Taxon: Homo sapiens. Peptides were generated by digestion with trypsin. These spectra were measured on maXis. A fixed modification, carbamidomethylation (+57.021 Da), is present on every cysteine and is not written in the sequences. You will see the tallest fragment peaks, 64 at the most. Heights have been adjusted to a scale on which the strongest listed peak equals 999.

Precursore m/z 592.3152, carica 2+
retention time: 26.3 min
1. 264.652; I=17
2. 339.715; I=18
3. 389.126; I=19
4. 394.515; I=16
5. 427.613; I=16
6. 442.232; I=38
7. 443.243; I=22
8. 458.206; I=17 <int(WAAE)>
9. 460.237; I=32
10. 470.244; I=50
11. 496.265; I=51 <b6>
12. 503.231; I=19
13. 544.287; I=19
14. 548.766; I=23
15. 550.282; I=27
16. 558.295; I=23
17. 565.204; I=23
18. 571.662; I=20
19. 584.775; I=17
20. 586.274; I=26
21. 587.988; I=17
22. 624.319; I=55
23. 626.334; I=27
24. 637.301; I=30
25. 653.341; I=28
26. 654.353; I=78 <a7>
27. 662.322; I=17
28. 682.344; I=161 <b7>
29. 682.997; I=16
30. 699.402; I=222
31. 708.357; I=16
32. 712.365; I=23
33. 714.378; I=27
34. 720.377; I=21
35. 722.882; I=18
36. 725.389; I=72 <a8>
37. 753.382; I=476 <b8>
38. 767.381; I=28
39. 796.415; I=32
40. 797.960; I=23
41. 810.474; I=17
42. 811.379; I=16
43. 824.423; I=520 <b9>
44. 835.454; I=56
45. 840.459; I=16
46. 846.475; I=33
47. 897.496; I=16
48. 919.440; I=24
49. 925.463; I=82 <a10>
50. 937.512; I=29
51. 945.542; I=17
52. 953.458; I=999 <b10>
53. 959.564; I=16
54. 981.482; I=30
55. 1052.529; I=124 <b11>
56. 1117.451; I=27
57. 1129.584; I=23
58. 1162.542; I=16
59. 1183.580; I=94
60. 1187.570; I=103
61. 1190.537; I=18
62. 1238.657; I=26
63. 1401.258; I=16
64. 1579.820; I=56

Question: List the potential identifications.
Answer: RGPGGAWAAEVI (prob. 99%)

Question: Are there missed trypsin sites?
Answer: 1 in total, after R1.

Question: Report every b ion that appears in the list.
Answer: b6, b7, b8, b9, b10 and b11.

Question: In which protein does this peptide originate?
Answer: Serum amyloid A-1 protein (SAA1, P0DJI8), residues 65 to 76 (not unique: other genes encoding it, 1).